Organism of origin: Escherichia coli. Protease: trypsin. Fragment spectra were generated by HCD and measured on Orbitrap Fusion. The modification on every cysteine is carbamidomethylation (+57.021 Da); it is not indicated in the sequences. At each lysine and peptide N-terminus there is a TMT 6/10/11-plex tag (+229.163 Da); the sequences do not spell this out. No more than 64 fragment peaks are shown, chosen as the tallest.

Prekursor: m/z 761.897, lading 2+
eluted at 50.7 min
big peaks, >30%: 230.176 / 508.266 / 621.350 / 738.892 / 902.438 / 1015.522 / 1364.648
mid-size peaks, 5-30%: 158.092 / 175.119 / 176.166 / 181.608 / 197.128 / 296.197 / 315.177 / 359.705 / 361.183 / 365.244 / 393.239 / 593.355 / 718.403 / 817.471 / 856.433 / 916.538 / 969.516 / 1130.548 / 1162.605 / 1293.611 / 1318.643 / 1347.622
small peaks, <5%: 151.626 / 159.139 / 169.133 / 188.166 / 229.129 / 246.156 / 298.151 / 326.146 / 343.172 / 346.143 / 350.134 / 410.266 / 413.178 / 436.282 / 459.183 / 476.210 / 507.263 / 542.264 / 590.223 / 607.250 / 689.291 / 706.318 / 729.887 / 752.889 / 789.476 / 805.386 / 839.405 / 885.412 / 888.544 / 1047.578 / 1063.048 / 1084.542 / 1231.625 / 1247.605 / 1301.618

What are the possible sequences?
* YDIPVVMDS[Formyl]AR - 0.90

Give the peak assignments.
y1-NH3 (158.092), PV-CO internal (169.133), y1 (175.119), PV internal (197.128), y2-NH3 (229.129), y2 (246.156), PVV internal (296.197), y3-H2O (343.172), VMD internal (346.143), y3 (361.183), y4-NH3 (459.183), y4 (476.210), PVVMD internal (542.264), y5-NH3 (590.223), a3 (593.355), y5 (607.250), b3 (621.350), y6-NH3 (689.291), y6 (706.318), b4 (718.403), p-H2O++ (752.889), y7 (805.386), b5 (817.471), y8-NH3 (885.412), a6 (888.544), y8 (902.438), b6 (916.538), y9 (1015.522), b7 (1047.578), y10 (1130.548), b8 (1162.605)

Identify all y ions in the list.
y1, y2, y3, y4, y5, y6, y7, y8, y9 and y10.

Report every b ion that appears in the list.
b3, b4, b5, b6, b7 and b8.

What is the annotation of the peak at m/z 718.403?
The signal at m/z 718.403 is annotated b4: the first 4 residues (YDIP), charge 1+.

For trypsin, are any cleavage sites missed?
No missed cleavages.